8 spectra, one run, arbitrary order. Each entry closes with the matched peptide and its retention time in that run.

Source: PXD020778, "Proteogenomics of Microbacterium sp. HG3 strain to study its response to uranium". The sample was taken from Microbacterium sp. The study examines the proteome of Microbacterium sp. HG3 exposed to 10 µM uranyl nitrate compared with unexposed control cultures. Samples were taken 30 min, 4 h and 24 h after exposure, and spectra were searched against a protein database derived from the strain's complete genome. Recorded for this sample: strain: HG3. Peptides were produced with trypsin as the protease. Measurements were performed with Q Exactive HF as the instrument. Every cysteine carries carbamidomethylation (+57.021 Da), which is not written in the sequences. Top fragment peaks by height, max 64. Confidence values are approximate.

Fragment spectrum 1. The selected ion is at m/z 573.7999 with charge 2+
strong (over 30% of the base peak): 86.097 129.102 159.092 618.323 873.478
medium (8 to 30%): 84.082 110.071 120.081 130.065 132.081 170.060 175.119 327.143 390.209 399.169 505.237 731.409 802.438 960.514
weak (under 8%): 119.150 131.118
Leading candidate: WSAALLDSQR [99%]
Fragment ions: [(86.10, "imm. L/I"), (159.09, "imm. W"), (873.48, "y8"), (618.32, "y5"), (802.44, "y7"), (960.51, "y9"), (390.21, "y3"), (175.12, "y1"), (731.41, "y6"), (327.14, "b3-18"), (505.24, "y4")]
Elution time: 52.8 minutes

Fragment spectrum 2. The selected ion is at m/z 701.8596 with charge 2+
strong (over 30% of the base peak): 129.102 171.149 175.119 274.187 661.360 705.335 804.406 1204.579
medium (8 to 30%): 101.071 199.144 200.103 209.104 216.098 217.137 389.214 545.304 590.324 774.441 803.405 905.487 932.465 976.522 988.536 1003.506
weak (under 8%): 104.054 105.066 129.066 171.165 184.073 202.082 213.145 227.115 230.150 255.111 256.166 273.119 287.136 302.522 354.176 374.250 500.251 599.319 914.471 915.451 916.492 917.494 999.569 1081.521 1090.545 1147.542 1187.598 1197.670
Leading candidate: VVGGSAQVCGVDVR [99%]
Fragment ions: [(171.15, "a2"), (274.19, "y2"), (1204.58, "y12"), (175.12, "y1"), (804.41, "y7"), (705.34, "y6"), (199.14, "b2"), (932.47, "y8"), (1003.51, "y9"), (389.21, "y3"), (200.10, "int(AQ)"), (216.10, "int(GSA)"), (545.30, "y5"), (101.07, "imm. Q"), (915.45, "b10"), (1090.55, "y10"), (1147.54, "y11"), (256.17, "b3"), (599.32, "b7"), (287.14, "int(SAQ)"), (273.12, "int(GGSA)"), (184.07, "int(GGS-18)"), (202.08, "int(GGS)")]
Elution time: 31.0 minutes

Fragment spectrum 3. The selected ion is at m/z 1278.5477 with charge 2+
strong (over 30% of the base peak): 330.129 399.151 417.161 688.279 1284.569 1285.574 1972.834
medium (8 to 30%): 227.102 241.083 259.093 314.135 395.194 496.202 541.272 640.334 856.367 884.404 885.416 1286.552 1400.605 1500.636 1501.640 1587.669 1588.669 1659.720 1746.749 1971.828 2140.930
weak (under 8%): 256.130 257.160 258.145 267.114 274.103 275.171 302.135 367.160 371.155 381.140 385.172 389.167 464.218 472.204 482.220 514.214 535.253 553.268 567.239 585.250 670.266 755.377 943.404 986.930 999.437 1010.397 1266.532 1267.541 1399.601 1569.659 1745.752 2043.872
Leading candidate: (+42.01)-TDASPAPESASTDPSTDEDVHEQK [99%]
Fragment ions: [(1285.57, "y11 isotope"), (1284.57, "y11"), (330.13, "b3"), (417.16, "b4"), (399.15, "b4-18"), (541.27, "y4"), (1588.67, "y14 isotope"), (395.19, "int(PAPE)"), (227.10, "int(PE)"), (496.20, "b5-18"), (241.08, "b2-18"), (1587.67, "y14"), (1501.64, "y13 isotope"), (640.33, "y5"), (1971.83, "y18"), (1500.64, "y13"), (314.14, "int(PES)"), (259.09, "b2"), (884.40, "y7"), (302.14, "a3"), (274.10, "int(DAS)"), (385.17, "int(APES)"), (585.25, "b6"), (999.44, "y8"), (482.22, "int(PAPES)"), (275.17, "y2"), (256.13, "int(ASP)"), (514.21, "b5"), (1745.75, "y16"), (1267.54, "y11-17"), (389.17, "a4"), (1399.60, "y12"), (258.15, "y2-17"), (472.20, "int(PESAS)"), (567.24, "b6-18"), (1569.66, "y14-18"), (257.16, "y2-18"), (755.38, "y6"), (371.16, "int(DASP)")]
Elution time: 28.4 minutes

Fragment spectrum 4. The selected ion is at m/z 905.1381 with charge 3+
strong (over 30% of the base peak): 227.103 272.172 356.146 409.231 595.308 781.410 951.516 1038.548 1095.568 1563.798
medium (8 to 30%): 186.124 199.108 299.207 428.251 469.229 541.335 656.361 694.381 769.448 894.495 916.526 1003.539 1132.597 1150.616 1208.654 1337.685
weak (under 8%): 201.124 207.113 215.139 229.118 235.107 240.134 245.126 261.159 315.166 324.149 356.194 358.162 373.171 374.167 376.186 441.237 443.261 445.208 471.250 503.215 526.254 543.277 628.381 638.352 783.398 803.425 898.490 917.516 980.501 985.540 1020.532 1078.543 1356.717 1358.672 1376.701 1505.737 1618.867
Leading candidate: LGKELDLFSFPEEIGSGLSVWHPR [99%]
Fragment ions: [(1095.57, "y10"), (272.17, "y2"), (356.15, "int(PEE)"), (781.41, "y6"), (595.31, "y4"), (951.52, "y8"), (1038.55, "y9"), (409.23, "y3"), (227.10, "int(PE)"), (1563.80, "y14"), (1150.62, "b10"), (1208.65, "y11"), (656.36, "b6"), (199.11, "int(PE-28)"), (186.12, "int(GK)"), (428.25, "b4"), (694.38, "y5"), (1337.69, "y12"), (541.34, "b5"), (769.45, "b7"), (469.23, "int(PEEI)"), (1003.54, "b9"), (894.50, "y7"), (1132.60, "b10-18"), (299.21, "b3"), (1078.54, "y10-17"), (985.54, "b9-18"), (1505.74, "b13"), (235.11, "int(FS)"), (201.12, "int(LS)"), (229.12, "int(LD)"), (526.25, "int(PEEIG)"), (503.22, "int(FPEE)"), (1020.53, "y9-18"), (1376.70, "b12"), (207.11, "int(FS-28)"), (638.35, "b6-18"), (376.19, "int(DLF)"), (358.16, "int(ELD)"), (245.13, "int(FP)"), (315.17, "int(GKE)"), (261.16, "int(LF)")]
Elution time: 106.3 minutes

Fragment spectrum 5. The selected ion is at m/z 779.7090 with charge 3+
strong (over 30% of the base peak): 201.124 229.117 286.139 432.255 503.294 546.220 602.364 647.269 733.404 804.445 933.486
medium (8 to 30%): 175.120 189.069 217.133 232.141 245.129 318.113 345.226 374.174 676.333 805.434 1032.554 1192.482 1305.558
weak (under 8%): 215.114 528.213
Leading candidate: DIGMETPFEGDLVEAMVASIGR [99%]
Fragment ions: [(201.12, "a2"), (933.49, "y9"), (503.29, "y5"), (602.36, "y6"), (432.26, "y4"), (733.40, "y7"), (546.22, "b5"), (804.45, "y8"), (229.12, "b2"), (286.14, "b3"), (647.27, "b6"), (232.14, "y2"), (175.12, "y1"), (374.17, "int(PFE)"), (1192.48, "b11"), (189.07, "int(GM)"), (1305.56, "b12"), (345.23, "y3"), (1032.55, "y10"), (245.13, "int(PF)"), (217.13, "int(PF-28)"), (318.11, "int(GME)"), (215.11, "y2-17"), (528.21, "b5-18")]
Elution time: 145.5 minutes

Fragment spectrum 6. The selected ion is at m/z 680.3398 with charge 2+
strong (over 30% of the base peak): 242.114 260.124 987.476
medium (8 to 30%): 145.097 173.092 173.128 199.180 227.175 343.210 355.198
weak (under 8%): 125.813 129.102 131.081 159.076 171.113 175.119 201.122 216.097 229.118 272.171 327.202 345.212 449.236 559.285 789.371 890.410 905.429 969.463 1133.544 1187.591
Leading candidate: TASIPTTETDAPR [99%]
Fragment ions: [(987.48, "y9"), (242.11, "b3-18"), (260.12, "b3"), (173.09, "b2"), (145.10, "a2"), (343.21, "y3"), (355.20, "b4-18"), (173.13, "int(SI-28)"), (789.37, "y7"), (175.12, "y1"), (159.08, "int(AS)"), (272.17, "y2"), (131.08, "int(AS-28)"), (969.46, "y9-18"), (1187.59, "y11"), (201.12, "int(SI)"), (559.29, "y5")]
Elution time: 23.2 minutes

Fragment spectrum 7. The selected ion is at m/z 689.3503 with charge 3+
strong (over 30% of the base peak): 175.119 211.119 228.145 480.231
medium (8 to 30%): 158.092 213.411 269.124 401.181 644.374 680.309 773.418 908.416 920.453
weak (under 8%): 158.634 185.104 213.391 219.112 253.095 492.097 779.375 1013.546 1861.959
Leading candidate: ARHDAEVEQTRELLNER [99%]
Fragment ions: [(175.12, "y1"), (211.12, "b2-17"), (228.15, "b2"), (480.23, "b4"), (680.31, "b6"), (644.37, "y5"), (908.42, "b8"), (158.09, "y1-17"), (773.42, "y6"), (401.18, "y3-17"), (253.10, "int(HD)"), (1013.55, "y8-17"), (779.38, "b7")]
Elution time: 23.1 minutes

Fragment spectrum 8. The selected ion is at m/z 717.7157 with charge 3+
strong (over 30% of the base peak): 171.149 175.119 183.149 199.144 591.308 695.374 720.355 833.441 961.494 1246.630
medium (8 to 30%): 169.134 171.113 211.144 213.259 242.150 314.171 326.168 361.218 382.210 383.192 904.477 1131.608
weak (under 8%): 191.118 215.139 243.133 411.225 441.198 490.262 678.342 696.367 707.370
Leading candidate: VVDPLGNPIDGLGAIETESVR [99%]
Fragment ions: [(720.36, "y6"), (1246.63, "y12"), (695.37, "b7"), (961.49, "y9"), (171.15, "a2"), (833.44, "y7"), (183.15, "int(PL-28)"), (591.31, "y5"), (175.12, "y1"), (199.14, "b2"), (382.21, "int(PLGN)"), (1131.61, "y11"), (211.14, "int(PL)"), (361.22, "y3"), (904.48, "y8"), (171.11, "int(LG)"), (314.17, "b3"), (383.19, "int(DPLG)"), (242.15, "int(LGA)"), (243.13, "int(IE)"), (215.14, "int(IE-28)"), (490.26, "y4"), (678.34, "b7-17"), (411.23, "b4")]
Elution time: 92.5 minutes